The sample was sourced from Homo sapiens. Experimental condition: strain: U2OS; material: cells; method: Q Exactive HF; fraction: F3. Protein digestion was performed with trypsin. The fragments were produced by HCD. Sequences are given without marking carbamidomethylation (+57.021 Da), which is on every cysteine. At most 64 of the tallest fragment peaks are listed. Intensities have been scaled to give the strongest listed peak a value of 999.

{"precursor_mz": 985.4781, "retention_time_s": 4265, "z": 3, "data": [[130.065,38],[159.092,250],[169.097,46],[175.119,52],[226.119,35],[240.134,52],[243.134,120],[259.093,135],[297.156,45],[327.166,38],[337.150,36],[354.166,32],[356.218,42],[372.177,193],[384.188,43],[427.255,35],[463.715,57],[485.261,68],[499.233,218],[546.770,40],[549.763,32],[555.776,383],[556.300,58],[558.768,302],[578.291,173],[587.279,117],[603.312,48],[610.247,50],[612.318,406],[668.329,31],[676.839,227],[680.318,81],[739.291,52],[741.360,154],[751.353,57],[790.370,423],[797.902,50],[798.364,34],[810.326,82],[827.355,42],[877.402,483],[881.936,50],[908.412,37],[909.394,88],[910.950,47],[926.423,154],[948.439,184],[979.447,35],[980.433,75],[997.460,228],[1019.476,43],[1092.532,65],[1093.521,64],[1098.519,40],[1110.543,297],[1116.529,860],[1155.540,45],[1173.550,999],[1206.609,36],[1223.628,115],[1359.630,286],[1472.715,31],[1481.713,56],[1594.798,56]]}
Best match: QPQSGEEAVALLEELWGPAASPDGSSATR isolated at M+1
Conf.: 0.90
Mods: none
Calculated monoisotopic mass: 2952.4101 Da
Backbone bonds with an ion: 16 of 28
Organism: Homo sapiens
Measured neutral mass: 2953.412 Da (M+1 peak)
Peaks accounted for:
mz,ion
175.119,y1
578.291,y6
790.370,y8
877.402,y9
948.439,y10
1019.476,y11
1116.529,y12
558.768,y12^2+
1173.550,y13
587.279,y13^2+
1359.630,y14
680.318,y14^2+
1472.715,y15
226.119,b2
827.355,b8
926.423,b9
997.460,b10
1110.543,b11
1223.628,b12
1481.713,b14
1594.798,b15
1098.519,y12-18
549.763,y12-18^2+
1155.540,y13-18
337.150,b3-17
610.247,b6-17
739.291,b7-17
810.326,b8-17
908.412,b9-18
909.394,b9-17
979.447,b10-18
980.433,b10-17
1092.532,b11-18
1093.521,b11-17
1206.609,b12-17
169.097,PA internal
240.134,PAA internal
243.134,LE internal
259.093,EE internal
297.156,GPAA internal
327.166,PAAS internal
354.166,LEE-18 internal
356.218,LLE internal
372.177,LEE internal
427.255,ALLE internal
485.261,LLEE internal
159.092,immonium W